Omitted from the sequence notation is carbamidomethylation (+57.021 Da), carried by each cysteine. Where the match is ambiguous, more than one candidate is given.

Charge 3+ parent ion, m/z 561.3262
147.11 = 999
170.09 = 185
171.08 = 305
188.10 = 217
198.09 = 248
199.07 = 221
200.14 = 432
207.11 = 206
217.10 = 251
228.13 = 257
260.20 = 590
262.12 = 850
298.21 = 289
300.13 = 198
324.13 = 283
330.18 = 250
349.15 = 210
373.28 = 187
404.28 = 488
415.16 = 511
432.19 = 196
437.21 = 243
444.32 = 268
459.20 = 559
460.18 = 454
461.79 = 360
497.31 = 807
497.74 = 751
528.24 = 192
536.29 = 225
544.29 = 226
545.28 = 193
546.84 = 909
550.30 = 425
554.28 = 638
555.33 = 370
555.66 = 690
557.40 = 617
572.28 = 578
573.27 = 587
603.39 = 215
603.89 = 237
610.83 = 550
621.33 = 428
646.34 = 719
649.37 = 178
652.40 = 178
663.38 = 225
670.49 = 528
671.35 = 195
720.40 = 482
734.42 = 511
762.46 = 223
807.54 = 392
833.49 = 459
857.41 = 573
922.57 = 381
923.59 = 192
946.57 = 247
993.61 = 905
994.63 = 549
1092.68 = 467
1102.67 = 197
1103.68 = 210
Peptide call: QSFNIVADHLLALLK
Confidence: 0.99
Molecular formula: C78H128N20O21
Mass error: +0.3 ppm
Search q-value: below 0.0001
Measured neutral mass: 1680.957 Da
Residues the ladder does not order: Q1-I5
Peak labels:
147.11,y1 +K
260.20,y2 +L
373.28,y3 +L
444.32,y4 +A
557.40,y5 +L
670.49,y6 +L
807.54,y7 +H
404.28,y7++
922.57,y8 +D
461.79,y8++
993.61,y9 +A
497.31,y9++
1092.68,y10 +V
546.84,y10++
198.09,b2-H2O
199.07,b2-NH3
459.20,b4-H2O
460.18,b4-NH3
572.28,b5-H2O
671.35,b6-H2O
857.41,b8-H2O
497.74,b9-H2O++
554.28,b10-H2O++
610.83,b11-H2O++
646.34,b12-H2O++
188.10,a2
555.66,parent-NH3+++
200.14,int(NI-CO)
228.13,int(NI)
262.12,int(FN)
298.21,int(LLA)
324.13,int(ADH)
349.15,int(SFN)
437.21,int(ADHL)

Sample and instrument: The peptides result from digestion with trypsin. The fragmentation method was HCD.